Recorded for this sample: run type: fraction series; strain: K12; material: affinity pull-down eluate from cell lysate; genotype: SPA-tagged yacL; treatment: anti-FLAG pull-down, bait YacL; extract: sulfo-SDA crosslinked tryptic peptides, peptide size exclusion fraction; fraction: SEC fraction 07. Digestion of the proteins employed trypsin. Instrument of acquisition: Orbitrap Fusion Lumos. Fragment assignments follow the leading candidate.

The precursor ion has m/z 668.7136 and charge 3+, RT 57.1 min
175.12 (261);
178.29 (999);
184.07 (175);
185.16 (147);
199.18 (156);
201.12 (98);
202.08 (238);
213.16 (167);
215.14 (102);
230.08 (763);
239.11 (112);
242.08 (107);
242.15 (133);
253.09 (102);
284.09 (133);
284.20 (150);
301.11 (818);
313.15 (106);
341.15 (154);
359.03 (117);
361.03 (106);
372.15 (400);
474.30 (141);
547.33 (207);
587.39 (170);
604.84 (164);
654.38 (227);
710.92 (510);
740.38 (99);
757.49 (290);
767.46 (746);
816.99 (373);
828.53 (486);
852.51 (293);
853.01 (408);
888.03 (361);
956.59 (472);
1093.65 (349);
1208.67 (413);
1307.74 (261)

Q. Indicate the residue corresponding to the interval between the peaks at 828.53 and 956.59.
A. The peaks are 128.06 apart, matching glutamine (Q) with residue mass 128.06.

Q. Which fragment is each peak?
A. y1 +R (175.12); y4 +SLV (474.30); y5 +L (587.39); y7 +GL (757.49); y8 +A (828.53); y9 +Q (956.59); y10 +H (1093.65); y10(2+) (547.33); y11 +D (1208.67); y11(2+) (604.84); y12 +V (1307.74); y12(2+) (654.38); y13(2+) +L (710.92); y14(2+) +L (767.46); y15(2+) +V (816.99); y16(2+) +A (852.51); y17(2+) +A (888.03); b2 +ND (230.08); b3 +A (301.11); b4 +A (372.15); b3-NH3 (284.09); a2 (202.08); internal VL-CO (185.16); internal LS (201.12); internal VL (213.16); internal AAV (242.15); internal DH (253.09); internal AVL (284.20); y16(2+) iso1 (853.01)

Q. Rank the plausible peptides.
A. NDAAVLLVDHQAGLLSLVR
ID confidence: confident
Other candidates: none found

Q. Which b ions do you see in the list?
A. b2, b3 and b4.

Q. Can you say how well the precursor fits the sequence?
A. +1.3 ppm, based on a calculated m/z of 668.7127.

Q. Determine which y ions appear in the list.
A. y1, y4, y5, y7, y8, y9, y10, y11, y12, y13, y14, y15, y16 and y17.